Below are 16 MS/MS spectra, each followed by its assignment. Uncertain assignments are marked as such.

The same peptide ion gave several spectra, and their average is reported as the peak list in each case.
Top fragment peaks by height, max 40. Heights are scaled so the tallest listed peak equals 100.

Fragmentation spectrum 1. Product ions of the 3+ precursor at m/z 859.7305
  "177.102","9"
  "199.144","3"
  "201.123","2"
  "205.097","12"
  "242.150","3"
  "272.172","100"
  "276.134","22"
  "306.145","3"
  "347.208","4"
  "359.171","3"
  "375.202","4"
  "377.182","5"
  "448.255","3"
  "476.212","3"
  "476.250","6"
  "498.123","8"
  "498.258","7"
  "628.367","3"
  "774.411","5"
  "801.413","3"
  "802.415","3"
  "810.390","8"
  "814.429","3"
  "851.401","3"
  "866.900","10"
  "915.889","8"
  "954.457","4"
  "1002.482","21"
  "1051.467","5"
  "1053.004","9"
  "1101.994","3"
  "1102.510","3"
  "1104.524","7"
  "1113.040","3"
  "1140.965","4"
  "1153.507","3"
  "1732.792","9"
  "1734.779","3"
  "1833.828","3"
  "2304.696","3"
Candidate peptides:
* GFAVTPPELT[Phospho]KDDERYPGHDPR (confidence 0.60)
Fragment ions: 272.172 y(2) | 1051.467 y(17)++ | 1101.994 y(18)++ | 205.097 b(2) | 276.134 b(3) | 375.202 b(4) | 476.250 b(5) | 1153.507 b(20)++ | 1002.482 y(17)-H3PO4++ | 1053.004 y(18)-H3PO4++ | 1104.524 b(20)-H3PO4++ | 177.102 a(2) | 347.208 a(4) | 448.255 a(5) | 201.123 int VT | 1102.510 y(18)++ iso1

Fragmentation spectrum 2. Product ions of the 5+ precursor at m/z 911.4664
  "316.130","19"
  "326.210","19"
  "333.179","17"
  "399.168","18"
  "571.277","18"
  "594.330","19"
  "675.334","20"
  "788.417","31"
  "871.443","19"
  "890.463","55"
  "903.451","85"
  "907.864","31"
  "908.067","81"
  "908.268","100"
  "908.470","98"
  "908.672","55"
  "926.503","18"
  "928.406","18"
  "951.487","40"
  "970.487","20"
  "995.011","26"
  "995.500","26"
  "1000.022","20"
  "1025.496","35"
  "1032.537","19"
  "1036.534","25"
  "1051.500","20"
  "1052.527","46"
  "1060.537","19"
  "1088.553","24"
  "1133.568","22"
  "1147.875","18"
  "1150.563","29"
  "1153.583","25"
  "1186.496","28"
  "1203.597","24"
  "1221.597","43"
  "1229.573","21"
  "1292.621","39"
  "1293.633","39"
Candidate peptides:
* EWIEHVQEVAPKPLFIVAEYWSHEVDKLQTYIDQVEGK (confidence 0.90)
Fragment ions: 333.179 y(3) | 675.334 y(6) | 788.417 y(7) | 951.487 y(8) | 1052.527 y(9) | 995.011 y(17)++ | 1036.534 y(26)+++ | 316.130 b(2) | 1051.500 b(8) | 1150.563 b(9) | 1221.597 b(10) | 1203.597 b(10)-H2O | 907.864 p-H2O^5 | 908.067 p-NH3^5 | 908.268 p-NH3^5 iso1 | 908.470 p-NH3^5 iso2 | 908.672 p-NH3^5 iso3 | 995.500 y(17)++ iso1

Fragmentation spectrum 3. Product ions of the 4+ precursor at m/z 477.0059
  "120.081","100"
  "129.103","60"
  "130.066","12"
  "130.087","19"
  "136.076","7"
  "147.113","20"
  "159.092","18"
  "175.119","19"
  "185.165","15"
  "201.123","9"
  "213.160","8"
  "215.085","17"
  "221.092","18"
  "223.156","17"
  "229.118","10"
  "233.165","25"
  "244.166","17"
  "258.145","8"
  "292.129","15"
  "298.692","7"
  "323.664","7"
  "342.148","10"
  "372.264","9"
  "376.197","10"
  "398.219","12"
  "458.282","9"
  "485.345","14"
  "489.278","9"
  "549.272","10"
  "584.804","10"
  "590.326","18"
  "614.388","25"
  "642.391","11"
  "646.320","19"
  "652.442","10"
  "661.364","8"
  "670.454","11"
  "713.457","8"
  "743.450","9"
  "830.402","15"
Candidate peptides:
* FLHLLHGEKPSPSWEK (confidence 0.90)
Fragment ions: 147.113 y(1) | 549.272 y(4) | 646.320 y(5) | 323.664 y(5)++ | 830.402 y(7) | 398.219 b(3) | 129.103 y(1)-H2O | 130.087 y(1)-NH3 | 258.145 y(2)-H2O | 233.165 a(2) | 120.081 F immonium | 159.092 W immonium

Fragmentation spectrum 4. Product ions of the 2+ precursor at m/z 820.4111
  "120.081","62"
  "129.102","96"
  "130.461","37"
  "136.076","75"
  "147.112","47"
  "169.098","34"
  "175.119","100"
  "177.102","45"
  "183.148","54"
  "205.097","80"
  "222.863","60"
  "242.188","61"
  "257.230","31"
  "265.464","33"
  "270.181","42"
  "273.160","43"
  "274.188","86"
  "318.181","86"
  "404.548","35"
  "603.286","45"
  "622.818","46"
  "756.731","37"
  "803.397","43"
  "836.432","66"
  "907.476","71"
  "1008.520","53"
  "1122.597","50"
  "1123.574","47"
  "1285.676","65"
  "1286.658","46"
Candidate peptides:
* GFLAQN[Deamidated]TAGSGPFMLK (confidence 0.90)
Fragment ions: 147.112 y(1) | 836.432 y(8) | 907.476 y(9) | 1008.520 y(10) | 205.097 b(2) | 318.181 b(3) | 129.102 y(1)-H2O | 242.188 y(2)-H2O | 177.102 a(2) | 120.081 F immonium

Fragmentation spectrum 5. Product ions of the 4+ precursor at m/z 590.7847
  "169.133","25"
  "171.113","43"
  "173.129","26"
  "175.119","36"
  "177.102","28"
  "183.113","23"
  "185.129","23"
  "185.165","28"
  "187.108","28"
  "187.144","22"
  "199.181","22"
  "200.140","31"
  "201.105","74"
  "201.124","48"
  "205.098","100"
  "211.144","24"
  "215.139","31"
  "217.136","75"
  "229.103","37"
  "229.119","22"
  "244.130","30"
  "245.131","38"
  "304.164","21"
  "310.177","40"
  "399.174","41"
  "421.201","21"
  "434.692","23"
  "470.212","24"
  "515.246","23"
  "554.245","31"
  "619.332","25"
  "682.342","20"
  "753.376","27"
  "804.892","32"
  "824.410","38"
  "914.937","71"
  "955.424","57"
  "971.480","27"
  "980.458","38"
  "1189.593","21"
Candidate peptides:
* FGVPMGYGGPHAAFFAAKDEYK (confidence 0.99)
Fragment ions: 310.177 y(2) | 554.245 y(4) | 682.342 y(5) | 753.376 y(6) | 824.410 y(7) | 971.480 y(8) | 1189.593 y(10) | 804.892 y(15)++ | 914.937 y(17)++ | 980.458 y(18)++ | 205.098 b(2) | 304.164 b(3) | 421.201 y(3)-H2O | 177.102 a(2)

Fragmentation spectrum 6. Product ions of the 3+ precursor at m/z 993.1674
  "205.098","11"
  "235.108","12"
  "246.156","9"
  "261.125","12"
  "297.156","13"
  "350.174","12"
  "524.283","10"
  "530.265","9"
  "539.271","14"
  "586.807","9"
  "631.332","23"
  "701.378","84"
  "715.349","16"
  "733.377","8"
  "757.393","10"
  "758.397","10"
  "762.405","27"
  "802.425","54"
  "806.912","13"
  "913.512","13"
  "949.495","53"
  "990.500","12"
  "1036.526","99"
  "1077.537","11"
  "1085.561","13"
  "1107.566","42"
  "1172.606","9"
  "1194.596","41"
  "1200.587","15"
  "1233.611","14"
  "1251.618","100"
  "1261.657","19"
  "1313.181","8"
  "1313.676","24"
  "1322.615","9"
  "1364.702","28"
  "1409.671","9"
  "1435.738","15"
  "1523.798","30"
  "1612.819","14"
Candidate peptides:
* FGFPAQN[Deamidated]IVHTESLALGSASFTPMQVAR (confidence 0.90)
Fragment ions: 246.156 y(2) | 701.378 y(6) | 802.425 y(7) | 949.495 y(8) | 1036.526 y(9) | 1107.566 y(10) | 1194.596 y(11) | 1251.618 y(12) | 1364.702 y(13) | 1435.738 y(14) | 1313.676 y(25)++ | 205.098 b(2) | 715.349 b(13)++ | 1233.611 y(12)-H2O | 235.108 int SF | 297.156 int PAQ

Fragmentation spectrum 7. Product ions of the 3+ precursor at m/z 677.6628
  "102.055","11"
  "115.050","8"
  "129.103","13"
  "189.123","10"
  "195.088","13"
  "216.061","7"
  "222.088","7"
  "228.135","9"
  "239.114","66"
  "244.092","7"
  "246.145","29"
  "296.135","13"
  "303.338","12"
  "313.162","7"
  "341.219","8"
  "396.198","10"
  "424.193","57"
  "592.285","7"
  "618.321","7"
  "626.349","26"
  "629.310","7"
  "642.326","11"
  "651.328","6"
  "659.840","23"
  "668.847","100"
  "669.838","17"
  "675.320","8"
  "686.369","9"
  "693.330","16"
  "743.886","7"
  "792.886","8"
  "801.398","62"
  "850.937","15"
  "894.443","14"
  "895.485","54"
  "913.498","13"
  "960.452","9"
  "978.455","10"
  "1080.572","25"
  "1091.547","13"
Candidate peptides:
* GGESVN[Deamidated]DQGAEDQRQALKK (confidence 0.90)
Fragment ions: 686.369 y(12)++ | 743.886 y(13)++ | 801.398 y(14)++ | 850.937 y(15)++ | 894.443 y(16)++ | 115.050 b(2) | 244.092 b(3) | 129.103 y(1)-H2O | 792.886 y(14)-NH3++ | 102.055 E immonium

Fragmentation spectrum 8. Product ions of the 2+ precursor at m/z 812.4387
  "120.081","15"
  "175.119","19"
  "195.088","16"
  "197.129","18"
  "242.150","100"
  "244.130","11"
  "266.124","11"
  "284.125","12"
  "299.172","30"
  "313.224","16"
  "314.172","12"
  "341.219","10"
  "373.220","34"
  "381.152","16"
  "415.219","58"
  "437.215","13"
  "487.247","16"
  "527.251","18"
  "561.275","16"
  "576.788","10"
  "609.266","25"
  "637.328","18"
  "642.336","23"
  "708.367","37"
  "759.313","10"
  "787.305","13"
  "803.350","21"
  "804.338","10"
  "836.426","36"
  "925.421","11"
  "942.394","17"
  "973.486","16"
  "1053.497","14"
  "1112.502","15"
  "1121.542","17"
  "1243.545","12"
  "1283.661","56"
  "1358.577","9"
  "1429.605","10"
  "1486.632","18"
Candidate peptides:
* GALVPSGTTNTASVHVL (confidence 0.60)
Fragment ions: 1283.661 y(13) | 642.336 y(13)++ | 242.150 b(3) | 341.219 b(4) | 1053.497 b(12)-NH3 | 313.224 a(4)

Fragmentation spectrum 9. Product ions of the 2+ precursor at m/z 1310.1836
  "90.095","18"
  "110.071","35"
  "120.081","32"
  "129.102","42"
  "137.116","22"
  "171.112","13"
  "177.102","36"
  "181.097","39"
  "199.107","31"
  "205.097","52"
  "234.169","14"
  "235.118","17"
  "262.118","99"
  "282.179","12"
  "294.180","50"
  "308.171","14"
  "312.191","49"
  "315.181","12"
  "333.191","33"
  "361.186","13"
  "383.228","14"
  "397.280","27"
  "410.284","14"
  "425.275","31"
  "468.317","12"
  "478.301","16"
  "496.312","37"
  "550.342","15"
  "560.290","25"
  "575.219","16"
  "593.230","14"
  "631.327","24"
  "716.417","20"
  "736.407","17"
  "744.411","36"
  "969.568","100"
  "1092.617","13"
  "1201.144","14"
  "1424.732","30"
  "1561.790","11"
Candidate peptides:
* GFGVPTLIAVHPENDPKGEGMAIAKA (confidence 0.60)
Fragment ions: 205.097 b(2) | 262.118 b(3) | 361.186 b(4) | 1092.617 b(11) | 177.102 a(2) | 333.191 a(4) | 294.180 int PTL-H2O | 308.171 int AVH | 312.191 int PTL | 397.280 int LIAV | 425.275 int PTLI | 496.312 int PTLIA | 110.071 H immonium | 120.081 F immonium

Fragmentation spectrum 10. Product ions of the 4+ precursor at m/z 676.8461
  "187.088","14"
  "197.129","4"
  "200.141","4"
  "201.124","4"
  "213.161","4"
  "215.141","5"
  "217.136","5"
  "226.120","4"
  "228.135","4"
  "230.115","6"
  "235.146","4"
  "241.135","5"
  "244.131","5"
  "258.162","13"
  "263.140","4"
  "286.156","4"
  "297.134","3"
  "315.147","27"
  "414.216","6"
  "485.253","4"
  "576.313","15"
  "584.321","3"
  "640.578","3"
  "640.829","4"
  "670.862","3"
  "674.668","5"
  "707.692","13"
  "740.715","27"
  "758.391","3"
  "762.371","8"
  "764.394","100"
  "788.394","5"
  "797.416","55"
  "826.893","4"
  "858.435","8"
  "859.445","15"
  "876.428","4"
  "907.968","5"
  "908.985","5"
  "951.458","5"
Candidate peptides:
* GAWVAVVNRVEGMLRDYPDTQATR (confidence 0.99)
Fragment ions: 576.313 y(5) | 788.394 y(7) | 951.458 y(8) | 762.371 y(13)++ | 826.893 y(14)++ | 876.428 y(15)++ | 674.668 y(17)+++ | 707.692 y(18)+++ | 740.715 y(19)+++ | 764.394 y(20)+++ | 859.445 y(22)+++ | 315.147 b(3) | 414.216 b(4) | 485.253 b(5) | 584.321 b(6) | 258.162 y(2)-H2O | 297.134 b(3)-H2O | 230.115 int TQ | 286.156 int WV

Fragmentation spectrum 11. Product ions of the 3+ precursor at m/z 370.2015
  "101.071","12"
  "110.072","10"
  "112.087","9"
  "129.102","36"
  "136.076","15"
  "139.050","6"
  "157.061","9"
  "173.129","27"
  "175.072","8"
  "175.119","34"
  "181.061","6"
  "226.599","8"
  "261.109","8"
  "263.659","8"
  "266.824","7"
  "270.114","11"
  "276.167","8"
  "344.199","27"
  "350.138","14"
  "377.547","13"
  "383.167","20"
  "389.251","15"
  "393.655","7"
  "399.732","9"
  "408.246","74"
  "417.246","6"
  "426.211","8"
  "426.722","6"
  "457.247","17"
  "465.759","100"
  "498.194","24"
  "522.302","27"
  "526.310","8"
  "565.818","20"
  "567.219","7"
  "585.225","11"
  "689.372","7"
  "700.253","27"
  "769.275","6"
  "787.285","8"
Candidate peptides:
* GAKYYHITR (confidence 0.99)
Fragment ions: 175.119 y(1) | 276.167 y(2) | 389.251 y(3) | 526.310 y(4) | 263.659 y(4)++ | 689.372 y(5) | 426.722 y(6)++ | 101.071 a(2) | 110.072 H immonium | 112.087 R-NH3 immonium | 136.076 Y immonium

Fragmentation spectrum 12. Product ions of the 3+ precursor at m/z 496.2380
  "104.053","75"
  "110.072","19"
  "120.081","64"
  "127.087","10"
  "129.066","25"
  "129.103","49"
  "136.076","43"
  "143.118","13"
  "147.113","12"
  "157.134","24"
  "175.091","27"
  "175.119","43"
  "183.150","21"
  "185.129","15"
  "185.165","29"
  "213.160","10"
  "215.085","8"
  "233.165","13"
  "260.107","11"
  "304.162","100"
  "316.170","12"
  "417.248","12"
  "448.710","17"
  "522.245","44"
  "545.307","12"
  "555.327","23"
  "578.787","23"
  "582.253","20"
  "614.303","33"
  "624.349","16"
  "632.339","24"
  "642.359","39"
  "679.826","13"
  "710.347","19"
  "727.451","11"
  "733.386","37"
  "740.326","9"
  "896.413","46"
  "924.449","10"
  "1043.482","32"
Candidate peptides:
* GAMALFGEKYDER (confidence 0.99)
Fragment ions: 175.119 y(1) | 304.162 y(2) | 582.253 y(4) | 710.347 y(5) | 896.413 y(7) | 448.710 y(7)++ | 1043.482 y(8) | 522.245 y(8)++ | 578.787 y(9)++ | 614.303 y(10)++ | 679.826 y(11)++ | 129.066 b(2) | 260.107 b(3) | 157.134 int AL-CO | 185.129 int AL | 316.170 int MAL | 104.053 M immonium | 120.081 F immonium | 136.076 Y immonium

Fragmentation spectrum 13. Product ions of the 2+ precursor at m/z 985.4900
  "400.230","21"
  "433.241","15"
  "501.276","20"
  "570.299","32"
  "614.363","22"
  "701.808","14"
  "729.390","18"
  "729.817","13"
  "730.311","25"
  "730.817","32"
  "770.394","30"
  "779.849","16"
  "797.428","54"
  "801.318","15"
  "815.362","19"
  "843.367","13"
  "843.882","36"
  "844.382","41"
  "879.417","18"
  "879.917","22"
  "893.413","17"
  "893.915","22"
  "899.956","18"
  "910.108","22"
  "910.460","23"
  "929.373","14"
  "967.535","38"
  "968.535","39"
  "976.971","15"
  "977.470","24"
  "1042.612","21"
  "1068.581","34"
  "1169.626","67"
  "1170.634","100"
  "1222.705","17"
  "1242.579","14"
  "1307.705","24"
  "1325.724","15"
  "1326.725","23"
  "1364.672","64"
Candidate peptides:
* GDAAEGYHQSLINITPQR (confidence 0.90)
Fragment ions: 400.230 y(3) | 501.276 y(4) | 614.363 y(5) | 801.318 b(8) | 929.373 b(9) | 1242.579 b(12) | 976.971 p-NH3++ | 977.470 p-NH3++ iso1

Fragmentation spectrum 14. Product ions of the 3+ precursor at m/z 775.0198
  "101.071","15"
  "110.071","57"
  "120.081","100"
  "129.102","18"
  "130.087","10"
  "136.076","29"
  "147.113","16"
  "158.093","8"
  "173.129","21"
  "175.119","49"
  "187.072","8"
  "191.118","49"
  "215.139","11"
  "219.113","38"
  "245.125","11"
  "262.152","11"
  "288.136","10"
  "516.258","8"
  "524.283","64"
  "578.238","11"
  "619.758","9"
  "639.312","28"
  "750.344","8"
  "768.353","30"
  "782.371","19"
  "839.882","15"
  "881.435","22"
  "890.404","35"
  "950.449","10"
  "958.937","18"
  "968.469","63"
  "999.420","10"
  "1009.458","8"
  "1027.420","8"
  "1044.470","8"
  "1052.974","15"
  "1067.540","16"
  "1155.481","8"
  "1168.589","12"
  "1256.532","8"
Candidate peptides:
* FASTHTDSSAQTVSLEDYVSR plus a sodium ion in place of a proton (+21.982 Da), site not determined (confidence 0.99)
Fragment ions: 175.119 y(1) | 262.152 y(2) | 524.283 y(4) | 639.312 y(5) | 768.353 y(6) | 881.435 y(7) | 968.469 y(8) | 1067.540 y(9) | 1168.589 y(10) | 839.882 y(15)++ | 890.404 y(16)++ | 958.937 y(17)++ | 1009.458 y(18)++ | 1052.974 y(19)++ | 219.113 b(2) | 1027.420 b(10) | 578.238 b(11)++ | 158.093 y(1)-NH3 | 245.125 y(2)-NH3 | 750.344 y(6)-H2O | 1044.470 y(19)-NH3++ | 288.136 b(3)-H2O | 619.758 b(12)-H2O++ | 191.118 a(2) | 999.420 a(10) | 101.071 Q immonium | 110.071 H immonium | 120.081 F immonium | 136.076 Y immonium

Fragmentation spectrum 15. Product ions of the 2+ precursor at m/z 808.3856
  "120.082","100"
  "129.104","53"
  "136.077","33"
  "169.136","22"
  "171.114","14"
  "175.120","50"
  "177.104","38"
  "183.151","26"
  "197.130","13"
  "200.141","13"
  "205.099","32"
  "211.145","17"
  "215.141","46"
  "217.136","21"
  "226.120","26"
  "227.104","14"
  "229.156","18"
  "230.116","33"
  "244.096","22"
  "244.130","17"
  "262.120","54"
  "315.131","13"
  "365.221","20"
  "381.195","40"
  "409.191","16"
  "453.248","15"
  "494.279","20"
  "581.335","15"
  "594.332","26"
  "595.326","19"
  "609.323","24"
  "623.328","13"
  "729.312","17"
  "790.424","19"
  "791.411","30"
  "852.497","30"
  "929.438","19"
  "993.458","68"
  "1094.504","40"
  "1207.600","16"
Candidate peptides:
* GFGFITPEDGSKDVF (confidence 0.90)
Fragment ions: 595.326 y(5) | 993.458 y(9) | 1094.504 y(10) | 1207.600 y(11) | 205.099 b(2) | 262.120 b(3) | 409.191 b(4) | 623.328 b(6) | 177.104 a(2) | 381.195 a(4) | 120.082 F immonium

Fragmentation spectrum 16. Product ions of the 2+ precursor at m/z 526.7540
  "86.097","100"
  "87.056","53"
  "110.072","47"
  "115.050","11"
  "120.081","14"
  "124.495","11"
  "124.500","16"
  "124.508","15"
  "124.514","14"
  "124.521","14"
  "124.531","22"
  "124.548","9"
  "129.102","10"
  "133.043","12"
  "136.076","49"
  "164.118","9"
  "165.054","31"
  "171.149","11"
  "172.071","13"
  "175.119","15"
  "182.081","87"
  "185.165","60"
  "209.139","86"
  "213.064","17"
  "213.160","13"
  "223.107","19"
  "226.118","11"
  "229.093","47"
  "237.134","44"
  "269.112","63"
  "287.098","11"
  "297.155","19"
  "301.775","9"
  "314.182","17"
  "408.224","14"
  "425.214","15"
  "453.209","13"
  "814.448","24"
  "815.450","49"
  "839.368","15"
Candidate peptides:
* GGNIGAAGSVSY (confidence 0.90)
Fragment ions: 182.081 y(1) | 269.112 y(2) | 115.050 b(2) | 229.093 b(3) | 453.209 b(6)-NH3 | 87.056 a(2) | 86.097 L/I immonium | 136.076 Y immonium

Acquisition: Source species: Escherichia coli. The fragments were produced by HCD.